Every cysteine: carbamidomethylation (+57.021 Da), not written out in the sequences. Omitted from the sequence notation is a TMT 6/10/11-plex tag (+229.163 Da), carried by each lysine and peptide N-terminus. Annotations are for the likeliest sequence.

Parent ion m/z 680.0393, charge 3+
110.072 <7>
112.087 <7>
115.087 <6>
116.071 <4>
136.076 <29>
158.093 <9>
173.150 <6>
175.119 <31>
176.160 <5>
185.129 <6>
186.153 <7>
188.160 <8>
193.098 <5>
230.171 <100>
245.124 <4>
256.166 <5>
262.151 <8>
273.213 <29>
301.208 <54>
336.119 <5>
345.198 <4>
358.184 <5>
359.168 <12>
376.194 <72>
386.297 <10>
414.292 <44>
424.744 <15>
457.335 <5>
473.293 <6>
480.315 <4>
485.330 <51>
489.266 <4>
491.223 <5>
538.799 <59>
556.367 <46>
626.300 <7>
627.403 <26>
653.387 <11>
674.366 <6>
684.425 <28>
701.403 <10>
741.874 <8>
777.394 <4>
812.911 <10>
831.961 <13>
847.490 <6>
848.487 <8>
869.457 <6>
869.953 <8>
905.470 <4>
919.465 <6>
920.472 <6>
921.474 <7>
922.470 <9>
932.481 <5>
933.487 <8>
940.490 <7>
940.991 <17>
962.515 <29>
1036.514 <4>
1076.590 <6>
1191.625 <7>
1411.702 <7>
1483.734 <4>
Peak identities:
mz,ion
230.171,whole tag
376.194,y3
538.799,y7²⁺
301.208,b1
485.330,b3
556.367,b4
414.292,b2
175.119,y1
273.213,a1
962.515,b8
136.076,Imm-Y
684.425,b6
627.403,b5
424.744,y5²⁺
831.961,b12²⁺
359.168,y3-NH3
812.911,y13²⁺
386.297,a2
701.403,int DVEK
158.093,y1-NH3
869.953,y14²⁺ 13C
741.874,y11²⁺
262.151,y2
848.487,y5
112.087,Imm-R-NH3
1411.702,y10
1191.625,y8
473.293,int KN[Deamidated]
1076.590,y7
185.129,int LA
847.490,b7
869.457,y14²⁺
674.366,precursor-NH3³⁺
336.119,int GYD
491.223,y4
457.335,a3
256.166,int LAA
358.184,y3-H2O
777.394,y12²⁺
245.124,y2-NH3
489.266,y6²⁺
Candidate: ALAAAGYDVEKN[Deamidated]NSR
Confidence in the match: 99%
Lower-ranked matches: none
Mods: deamidation on N12
Elemental formula: C82[13C]8H146N22[15N]2O29
Theoretical neutral mass: 2037.0897 Da
Precursor error: +3.1 ppm
Explained intensity: 84%
Backbone bonds with an ion: 14 of 14

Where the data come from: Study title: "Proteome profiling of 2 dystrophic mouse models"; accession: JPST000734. The biological material was derived from Mus musculus. Proteome profiling of tibialis anterior muscle from wild-type C57BL/6 mice and two dystrophin-deficient Duchenne muscular dystrophy models (mdx and mdx52) at three ages, with three mice per group. Each age was analysed as one TMT10 set containing all three genotypes, then fractionated by peptide isoelectric focusing. Experimental condition: strain: C57BL/6 background; material: tibialis anterior muscle; health: mixed: healthy and Duchenne muscular dystrophy models; time: 16 weeks of age; multiplexed genotypes: wild type, mdx, mdx52 (3 mice each); fraction: IEF fraction 54. Digestion: trypsin. Instrument: Q Exactive (fragmentation by HCD).